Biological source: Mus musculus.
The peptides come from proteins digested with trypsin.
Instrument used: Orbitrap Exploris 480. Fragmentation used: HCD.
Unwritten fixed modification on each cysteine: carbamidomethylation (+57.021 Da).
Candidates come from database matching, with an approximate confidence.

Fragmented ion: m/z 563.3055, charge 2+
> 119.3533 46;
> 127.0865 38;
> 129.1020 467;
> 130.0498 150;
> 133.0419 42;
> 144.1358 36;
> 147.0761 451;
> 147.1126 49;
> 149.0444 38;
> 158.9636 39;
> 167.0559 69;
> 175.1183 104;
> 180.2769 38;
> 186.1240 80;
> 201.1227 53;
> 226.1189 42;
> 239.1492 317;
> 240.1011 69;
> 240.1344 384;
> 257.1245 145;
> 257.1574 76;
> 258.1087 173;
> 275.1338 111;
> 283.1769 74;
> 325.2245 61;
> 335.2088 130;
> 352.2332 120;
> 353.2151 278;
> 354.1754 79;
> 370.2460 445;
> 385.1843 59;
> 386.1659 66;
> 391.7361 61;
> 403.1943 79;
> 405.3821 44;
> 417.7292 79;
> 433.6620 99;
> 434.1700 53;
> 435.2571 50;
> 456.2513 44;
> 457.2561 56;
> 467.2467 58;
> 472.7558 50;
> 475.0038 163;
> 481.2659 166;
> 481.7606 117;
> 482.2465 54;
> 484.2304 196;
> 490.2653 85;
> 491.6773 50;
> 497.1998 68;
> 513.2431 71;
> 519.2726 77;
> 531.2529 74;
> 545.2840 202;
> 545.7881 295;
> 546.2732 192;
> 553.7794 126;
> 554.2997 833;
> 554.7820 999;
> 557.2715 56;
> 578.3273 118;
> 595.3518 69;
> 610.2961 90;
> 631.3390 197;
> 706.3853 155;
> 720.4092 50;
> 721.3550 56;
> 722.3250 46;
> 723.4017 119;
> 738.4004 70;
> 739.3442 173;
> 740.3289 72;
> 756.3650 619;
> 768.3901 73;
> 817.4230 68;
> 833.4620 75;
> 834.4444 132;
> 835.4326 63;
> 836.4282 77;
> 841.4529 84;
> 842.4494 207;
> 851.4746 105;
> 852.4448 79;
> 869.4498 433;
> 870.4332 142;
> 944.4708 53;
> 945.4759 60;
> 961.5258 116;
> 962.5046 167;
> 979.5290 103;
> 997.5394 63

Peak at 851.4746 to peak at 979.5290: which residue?
The distance between the peaks is 128.0544, which fits the residue mass of glutamine (Q), 128.0586.

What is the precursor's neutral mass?
The value is 1124.596 Da, the product of (m/z − 1.00728) and 2.

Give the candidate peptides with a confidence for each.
{"QKLPQQQQQ": "confident, 99%"}

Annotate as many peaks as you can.
130.05 y(1)-17
147.08 y(1)
226.12 internal PQ
239.15 b(2)-18
240.13 b(2)-17
257.12 y(2)-18
257.16 b(2)
258.11 y(2)-17
275.13 y(2)
352.23 b(3)-18
353.22 b(3)-17
354.18 internal PQQ
370.25 b(3)
385.18 y(3)-18
386.17 y(3)-17
403.19 y(3)
417.73 b(7)-17^2
481.27 b(8)-18^2
481.76 b(8)-17^2
490.27 b(8)^2
513.24 y(4)-18
531.25 y(4)
554.30 p-18^2
554.78 p-17^2
578.33 b(5)-17
595.35 b(5)
610.30 internal PQQQQ
706.39 b(6)-17
723.40 b(6)
739.34 y(6)-17
756.37 y(6)
833.46 b(7)-18
834.44 b(7)-17
851.47 b(7)
869.45 y(7)
961.53 b(8)-18
962.50 b(8)-17
979.53 b(8)
997.54 y(8)

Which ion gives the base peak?
That peak, m/z 554.7820, is p-17^2: the whole peptide after loss of ammonia.